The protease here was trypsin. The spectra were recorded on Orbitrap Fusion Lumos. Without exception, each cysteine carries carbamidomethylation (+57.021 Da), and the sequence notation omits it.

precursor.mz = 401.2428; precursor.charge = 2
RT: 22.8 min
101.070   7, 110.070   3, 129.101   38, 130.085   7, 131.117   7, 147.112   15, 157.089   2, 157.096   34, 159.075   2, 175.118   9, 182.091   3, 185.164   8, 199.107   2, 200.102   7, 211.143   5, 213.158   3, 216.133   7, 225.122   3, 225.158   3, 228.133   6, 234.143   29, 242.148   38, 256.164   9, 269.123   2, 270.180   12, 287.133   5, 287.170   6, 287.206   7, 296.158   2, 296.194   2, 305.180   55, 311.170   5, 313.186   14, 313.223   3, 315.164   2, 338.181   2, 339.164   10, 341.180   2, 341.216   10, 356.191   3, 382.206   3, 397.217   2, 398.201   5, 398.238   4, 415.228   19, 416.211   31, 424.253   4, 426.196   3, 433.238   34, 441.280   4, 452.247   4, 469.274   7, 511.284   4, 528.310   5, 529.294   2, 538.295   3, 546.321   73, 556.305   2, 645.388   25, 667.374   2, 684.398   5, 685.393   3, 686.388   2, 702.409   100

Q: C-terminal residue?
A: Lysine, i.e. K.

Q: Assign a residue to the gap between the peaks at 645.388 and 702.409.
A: Observed difference: 57.021. Matching residue: glycine (G). Residue mass: 57.021.

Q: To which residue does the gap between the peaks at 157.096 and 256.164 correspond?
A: For a gap of 99.068, the match is valine (V), with residue mass 99.068.

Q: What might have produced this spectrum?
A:
  VGVLQASK | 0.99

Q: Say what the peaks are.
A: 101.070 imm. Q, 129.101 a2, 130.085 y1-NH3, 147.112 y1, 157.096 b2, 159.075 int. AS, 185.164 int. VL-CO, 200.102 int. QA, 213.158 int. VL, 216.133 y2-H2O, 234.143 y2, 242.148 int. LQ, 256.164 b3, 269.123 int. QAS-H2O, 270.180 int. GVL, 287.133 int. QAS, 287.170 y3-H2O, 305.180 y3, 313.186 int. LQA, 341.216 int. VLQ, 398.238 int. GVLQ, 415.228 y4-H2O, 416.211 y4-NH3, 433.238 y4, 528.310 y5-H2O, 529.294 y5-NH3, 546.321 y5, 645.388 y6, 684.398 y7-H2O, 702.409 y7

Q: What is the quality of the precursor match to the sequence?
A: The mass error is -5.7 ppm, as the calculated m/z is 401.2451.

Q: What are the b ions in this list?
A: b2 and b3.

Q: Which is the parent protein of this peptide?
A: Multifunctional fusion protein (secDF, A5FHP4), residues 795 to 802.

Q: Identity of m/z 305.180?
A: m/z 305.180 is assigned as y3, that is, the last 3 residues (ASK), charge 1+.